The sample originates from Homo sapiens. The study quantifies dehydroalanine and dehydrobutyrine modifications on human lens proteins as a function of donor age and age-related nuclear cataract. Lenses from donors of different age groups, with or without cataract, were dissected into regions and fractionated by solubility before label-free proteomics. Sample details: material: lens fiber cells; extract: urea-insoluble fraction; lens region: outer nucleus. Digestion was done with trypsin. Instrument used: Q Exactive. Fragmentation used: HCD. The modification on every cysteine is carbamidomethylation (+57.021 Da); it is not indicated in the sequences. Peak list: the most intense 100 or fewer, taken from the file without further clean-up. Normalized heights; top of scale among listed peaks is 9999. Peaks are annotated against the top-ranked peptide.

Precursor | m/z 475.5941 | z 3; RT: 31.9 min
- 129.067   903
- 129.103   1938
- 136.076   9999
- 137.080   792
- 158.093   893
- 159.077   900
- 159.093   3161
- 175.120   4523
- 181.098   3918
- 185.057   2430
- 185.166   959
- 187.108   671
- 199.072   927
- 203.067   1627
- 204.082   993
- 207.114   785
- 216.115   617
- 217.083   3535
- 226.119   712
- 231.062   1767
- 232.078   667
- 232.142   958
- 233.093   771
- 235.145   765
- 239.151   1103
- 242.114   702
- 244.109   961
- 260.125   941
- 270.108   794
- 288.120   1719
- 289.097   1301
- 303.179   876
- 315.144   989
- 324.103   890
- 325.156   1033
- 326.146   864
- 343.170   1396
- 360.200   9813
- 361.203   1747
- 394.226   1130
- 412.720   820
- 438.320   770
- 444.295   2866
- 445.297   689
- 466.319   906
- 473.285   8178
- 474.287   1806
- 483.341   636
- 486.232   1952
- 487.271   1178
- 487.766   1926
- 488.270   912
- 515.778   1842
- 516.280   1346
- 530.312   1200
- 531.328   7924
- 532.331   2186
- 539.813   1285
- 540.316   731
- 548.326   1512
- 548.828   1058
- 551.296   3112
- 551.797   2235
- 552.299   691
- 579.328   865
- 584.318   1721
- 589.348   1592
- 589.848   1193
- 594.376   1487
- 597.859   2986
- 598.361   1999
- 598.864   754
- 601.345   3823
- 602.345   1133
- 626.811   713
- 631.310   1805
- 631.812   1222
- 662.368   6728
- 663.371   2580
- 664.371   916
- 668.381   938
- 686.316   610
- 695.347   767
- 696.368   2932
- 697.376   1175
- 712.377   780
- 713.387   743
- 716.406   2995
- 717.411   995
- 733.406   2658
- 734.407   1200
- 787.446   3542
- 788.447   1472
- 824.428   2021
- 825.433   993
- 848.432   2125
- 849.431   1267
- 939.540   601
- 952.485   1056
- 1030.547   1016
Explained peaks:
mz,ion
175.120,y(1)
303.179,y(2)
360.200,y(3)
473.285,y(4)
601.345,y(5)
939.540,y(8)
548.326,y(9)^2
597.859,y(10)^2
231.062,b(2)
486.232,b(4)
696.368,b(6)
824.428,b(7)
412.720,b(7)^2
952.485,b(8)
158.093,y(1)-NH3
343.170,y(3)-NH3
584.318,y(5)-NH3
712.377,y(6)-NH3
539.813,y(9)-NH3^2
589.348,y(10)-NH3^2
203.067,a(2)
466.319,internal VRPL
361.203,y(3)+i
474.287,y(4)+i
540.316,y(9)-NH3^2+i
548.828,y(9)^2+i
589.848,y(10)-NH3^2+i
598.361,y(10)^2+i
598.864,y(10)^2+2i
602.345,y(5)+i
697.376,b(6)+i
825.433,b(7)+i
Candidate peptides:
1. DN[Deamidated]VRPLQQLGQR: 0.98
PTMs: deamidation on N2; Explained intensity: 36%; Bond coverage: 9 of 11; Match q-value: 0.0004; Protein: Carbonic anhydrase 4 (CA4, P22748); Measured neutral mass: 1423.760 Da